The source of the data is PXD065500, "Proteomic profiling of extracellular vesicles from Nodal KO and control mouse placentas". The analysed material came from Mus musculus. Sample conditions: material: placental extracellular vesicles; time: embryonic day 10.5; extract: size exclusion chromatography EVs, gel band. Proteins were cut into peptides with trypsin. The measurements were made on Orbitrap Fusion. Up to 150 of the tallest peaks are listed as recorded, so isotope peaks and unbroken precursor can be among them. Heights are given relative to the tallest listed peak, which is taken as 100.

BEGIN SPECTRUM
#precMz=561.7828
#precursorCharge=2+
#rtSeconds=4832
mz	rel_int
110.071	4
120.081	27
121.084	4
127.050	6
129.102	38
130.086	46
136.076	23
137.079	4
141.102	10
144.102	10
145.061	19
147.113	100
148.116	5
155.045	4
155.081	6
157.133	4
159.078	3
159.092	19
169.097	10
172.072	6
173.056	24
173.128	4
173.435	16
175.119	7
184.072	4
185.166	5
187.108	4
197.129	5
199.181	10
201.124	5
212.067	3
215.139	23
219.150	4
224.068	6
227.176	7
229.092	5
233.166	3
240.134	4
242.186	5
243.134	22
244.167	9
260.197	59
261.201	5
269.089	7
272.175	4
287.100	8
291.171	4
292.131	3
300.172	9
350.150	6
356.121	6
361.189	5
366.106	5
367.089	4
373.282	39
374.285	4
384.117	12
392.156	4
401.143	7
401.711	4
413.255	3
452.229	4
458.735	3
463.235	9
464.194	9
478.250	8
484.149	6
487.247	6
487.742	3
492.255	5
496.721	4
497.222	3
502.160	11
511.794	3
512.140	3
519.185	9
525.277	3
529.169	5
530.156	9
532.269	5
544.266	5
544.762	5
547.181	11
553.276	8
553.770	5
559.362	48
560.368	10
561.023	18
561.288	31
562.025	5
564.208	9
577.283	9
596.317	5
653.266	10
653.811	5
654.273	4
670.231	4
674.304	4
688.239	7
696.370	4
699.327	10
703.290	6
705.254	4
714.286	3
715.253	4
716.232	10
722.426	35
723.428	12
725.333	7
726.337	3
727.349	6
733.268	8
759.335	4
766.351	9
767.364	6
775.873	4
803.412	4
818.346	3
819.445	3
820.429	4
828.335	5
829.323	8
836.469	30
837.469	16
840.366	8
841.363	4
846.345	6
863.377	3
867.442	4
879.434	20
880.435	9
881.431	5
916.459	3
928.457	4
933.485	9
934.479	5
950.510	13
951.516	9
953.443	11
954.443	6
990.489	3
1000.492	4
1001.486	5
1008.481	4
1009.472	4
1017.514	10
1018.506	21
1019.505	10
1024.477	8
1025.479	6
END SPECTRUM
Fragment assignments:
147.11	y1
260.20	y2
373.28	y3
559.36	y4
722.43	y5
836.47	y6
950.51	y7
173.06	b2
287.10	b3
401.14	b4
564.21	b5
863.38	b7
129.10	y1-H2O
130.09	y1-NH3
242.19	y2-H2O
819.45	y6-NH3
933.49	y7-NH3
155.05	b2-H2O
269.09	b3-H2O
384.12	b4-NH3
547.18	b5-NH3
733.27	b6-NH3
846.35	b7-NH3
145.06	a2
553.28	prec-NH3^2+
172.07	internal GN
199.18	internal LI-CO
227.18	internal LI
229.09	internal NN
272.18	internal WL-CO
300.17	internal WL
350.15	internal YW
392.16	internal NNY
413.26	internal WLI
463.24	internal YWL
464.19	internal NYW
577.28	internal NYWL
136.08	Imm-Y
159.09	Imm-W
137.08	Imm-Y 13C
148.12	y1 13C
261.20	y2 13C
374.29	y3 13C
553.77	prec-NH3^2+ 13C
560.37	y4 13C
723.43	y5 13C
837.47	y6 13C
934.48	y7-NH3 13C
951.52	y7 13C
Assignment: DGNNYWLIK - 99%
Chemical formula: C52H75N13O15; Calculated mass: 1121.5506 Da; Bonds covered: 7 of 8; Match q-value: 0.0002; Order not fixed by the main ion series: D1-G2